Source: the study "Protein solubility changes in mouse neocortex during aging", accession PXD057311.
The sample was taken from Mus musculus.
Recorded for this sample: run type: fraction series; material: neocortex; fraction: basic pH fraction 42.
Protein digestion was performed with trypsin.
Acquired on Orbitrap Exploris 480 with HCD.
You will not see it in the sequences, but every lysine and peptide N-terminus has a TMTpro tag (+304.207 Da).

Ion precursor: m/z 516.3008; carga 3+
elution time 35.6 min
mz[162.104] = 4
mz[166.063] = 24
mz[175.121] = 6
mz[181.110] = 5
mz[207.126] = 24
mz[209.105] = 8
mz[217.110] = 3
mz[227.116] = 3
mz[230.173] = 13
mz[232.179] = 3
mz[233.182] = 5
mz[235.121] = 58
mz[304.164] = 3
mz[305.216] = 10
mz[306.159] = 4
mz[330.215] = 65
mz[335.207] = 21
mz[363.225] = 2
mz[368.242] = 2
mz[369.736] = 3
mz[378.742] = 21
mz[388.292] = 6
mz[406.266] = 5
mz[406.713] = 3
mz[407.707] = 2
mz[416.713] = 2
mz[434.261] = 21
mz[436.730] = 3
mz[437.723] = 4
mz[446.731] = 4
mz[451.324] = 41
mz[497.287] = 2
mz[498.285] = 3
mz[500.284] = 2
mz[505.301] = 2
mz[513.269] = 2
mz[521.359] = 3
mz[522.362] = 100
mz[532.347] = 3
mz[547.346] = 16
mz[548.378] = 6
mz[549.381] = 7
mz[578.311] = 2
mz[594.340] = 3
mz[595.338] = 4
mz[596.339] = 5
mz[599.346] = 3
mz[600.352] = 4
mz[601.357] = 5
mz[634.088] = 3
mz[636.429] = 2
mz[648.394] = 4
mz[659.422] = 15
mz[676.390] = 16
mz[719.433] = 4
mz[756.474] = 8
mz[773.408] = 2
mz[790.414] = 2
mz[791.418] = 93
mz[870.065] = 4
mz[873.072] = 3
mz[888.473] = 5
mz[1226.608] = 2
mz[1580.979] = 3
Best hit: ELEDPHAK
P(correct): 0.99
Chemical formula: C56[13C]14H113N13[15N]4O21
Monoisotopic mass: 1545.8648 Da
Bond coverage: 7 of 7
Measured neutral mass: 1545.881 Da
Fragment assignments: y1 +K 451.324; y2 +A 522.362; y3 +H 659.422; y3²⁺ 330.215; y4 +P 756.474; y4²⁺ 378.742; b1 +E 434.261; b2 +L 547.346; b3 +E 676.390; b4 +D 791.418; b5 +P 888.473; b6²⁺ +H 513.269; b4-H2O 773.408; a1 406.266; a3 648.394; internal-HA-CO 181.110; internal-PH-CO 207.126; internal-HA 209.105; internal-PH 235.121; internal-PHA 306.159; tag ion 305.216